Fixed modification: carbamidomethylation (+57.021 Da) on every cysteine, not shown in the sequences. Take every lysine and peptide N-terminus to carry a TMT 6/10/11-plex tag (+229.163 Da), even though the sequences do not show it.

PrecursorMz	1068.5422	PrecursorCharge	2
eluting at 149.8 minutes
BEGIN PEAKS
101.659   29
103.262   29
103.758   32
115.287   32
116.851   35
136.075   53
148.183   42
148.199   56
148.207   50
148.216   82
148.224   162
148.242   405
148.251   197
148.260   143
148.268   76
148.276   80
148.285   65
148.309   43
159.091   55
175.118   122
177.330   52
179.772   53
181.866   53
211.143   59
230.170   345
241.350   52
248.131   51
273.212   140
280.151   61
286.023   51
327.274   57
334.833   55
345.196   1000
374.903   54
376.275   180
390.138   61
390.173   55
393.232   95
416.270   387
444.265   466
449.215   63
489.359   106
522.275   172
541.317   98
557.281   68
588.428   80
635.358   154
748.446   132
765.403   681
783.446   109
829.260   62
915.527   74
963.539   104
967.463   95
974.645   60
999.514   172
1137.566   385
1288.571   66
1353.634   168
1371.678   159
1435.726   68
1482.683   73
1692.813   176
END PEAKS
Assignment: DVPLETDGLSDWLYQR - very strong, 99%
Calculated monoisotopic mass: 2135.0738 Da; Precursor error: -1.8 ppm; Share of listed intensity explained: 55%; Bonds covered: 9 of 15; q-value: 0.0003; Protein: Lysophosphatidylglycerol acyltransferase 1 (LPGAT1, A0ABI7W739); Location: 376-391; Neutral mass: 2135.070 Da; Order not shown by the fragments: T6-D7, G8-L9, S10-D11, W12-Q15
Peak assignments:
ion	m/z
b1+	345.20
y5+	765.40
b2+	444.27
a2+	416.27
y9+	1137.57
whole tag	230.17
y14+	1692.81
b7+	999.51
y11+	1353.63
b11+	1371.68
y1+	175.12
b5+	783.45
b3+	541.32
y7+	967.46
y12+	1482.68
y3-NH3+	449.22
internal PL	211.14
W immonium	159.09
Y immonium	136.08

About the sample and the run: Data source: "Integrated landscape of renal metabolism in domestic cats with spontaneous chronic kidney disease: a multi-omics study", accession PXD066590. Taxon: Felis catus. Sample conditions: material: kidney cortex. Digestion of the proteins employed trypsin. The spectra were recorded on Orbitrap Fusion Lumos.